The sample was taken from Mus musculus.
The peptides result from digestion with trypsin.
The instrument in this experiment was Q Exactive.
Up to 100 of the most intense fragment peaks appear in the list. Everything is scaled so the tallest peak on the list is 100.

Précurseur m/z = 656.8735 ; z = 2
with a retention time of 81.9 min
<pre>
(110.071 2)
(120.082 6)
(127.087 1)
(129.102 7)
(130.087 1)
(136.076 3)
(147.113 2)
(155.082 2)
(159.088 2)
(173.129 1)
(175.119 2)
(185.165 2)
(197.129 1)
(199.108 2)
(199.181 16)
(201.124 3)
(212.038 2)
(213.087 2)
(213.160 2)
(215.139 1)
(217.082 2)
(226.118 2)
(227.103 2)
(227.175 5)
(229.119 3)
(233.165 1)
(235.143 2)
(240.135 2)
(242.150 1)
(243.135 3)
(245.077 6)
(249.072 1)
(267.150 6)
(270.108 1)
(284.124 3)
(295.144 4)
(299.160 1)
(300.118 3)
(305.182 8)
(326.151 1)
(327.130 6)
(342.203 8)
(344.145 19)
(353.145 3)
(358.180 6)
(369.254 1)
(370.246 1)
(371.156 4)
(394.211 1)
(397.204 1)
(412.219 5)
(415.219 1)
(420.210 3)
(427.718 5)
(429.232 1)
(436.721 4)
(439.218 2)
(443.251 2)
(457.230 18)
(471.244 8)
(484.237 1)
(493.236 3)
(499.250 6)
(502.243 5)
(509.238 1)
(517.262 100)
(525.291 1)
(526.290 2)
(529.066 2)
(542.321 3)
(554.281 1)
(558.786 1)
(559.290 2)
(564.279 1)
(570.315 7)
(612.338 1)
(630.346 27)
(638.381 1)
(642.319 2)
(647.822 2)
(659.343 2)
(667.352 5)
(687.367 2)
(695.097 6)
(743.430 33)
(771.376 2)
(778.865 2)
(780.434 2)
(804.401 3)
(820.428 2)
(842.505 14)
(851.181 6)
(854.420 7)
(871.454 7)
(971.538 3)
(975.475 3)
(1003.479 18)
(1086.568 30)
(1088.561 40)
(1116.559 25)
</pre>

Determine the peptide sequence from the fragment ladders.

The neutral mass of the precursor (m/z 656.8735, 2+) is 1311.732 Da.

Take water plus a proton (19.018) as the start and read the y series from the C-terminus:
y1 147.113: +128.095 = K
y3 305.182: +158.069 = a gap that could be A + S, or G + T
y4 420.210: +115.028 = D
y5 517.262: +97.052 = P
y6 630.346: +113.084 = L/I
y7 743.430: +113.084 = L/I
y8 842.505: +99.075 = V
y9 971.538: +129.033 = E
y10 1086.568: +115.030 = D
MH+ exceeds the last y ion by 226.17, corresponding to a mass that would fit L/I + L/I

b series, N-terminal end first, starting from the mass of a proton (1.007):
b2 227.175: +226.168 = a mass that would fit L/I + L/I
b3 342.203: +115.028 = D
b4 471.244: +129.041 = E
b5 570.315: +99.071 = V

These steps get as far as (226.168 Da)DEVLLPD(158.069 Da)K, leaving the gaps open. Read L as L or I.

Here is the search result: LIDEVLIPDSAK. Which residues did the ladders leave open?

The gap of 226.168 is LI, calculated 226.168.
The gap of 158.069 is SA, calculated 158.069.
Whole peptide: calculated 1311.729 Da, measured 1311.732.

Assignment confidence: firm
Peak annotations: 129.10 is y1-H2O, 130.09 is y1-NH3, 147.11 is y1, 185.17 is int. VL-CO, 199.18 is a2, 201.12 is y2-NH3, 213.09 is int. PD, 213.16 is int. VL, 217.08 is int. DE-CO, 227.18 is b2, 229.12 is int. ID, 245.08 is int. DE, 300.12 is int. PDS, 305.18 is y3, 342.20 is b3, 344.15 is int. DEV, 371.16 is int. PDSA, 420.21 is y4, 443.25 is a4, 457.23 is int. IDEV, 471.24 is b4, 499.25 is y5-H2O, 517.26 is y5, 542.32 is a5, 570.32 is b5, 612.34 is y6-H2O, 630.35 is y6, 743.43 is y7, 842.51 is y8, 971.54 is y9, 1086.57 is y10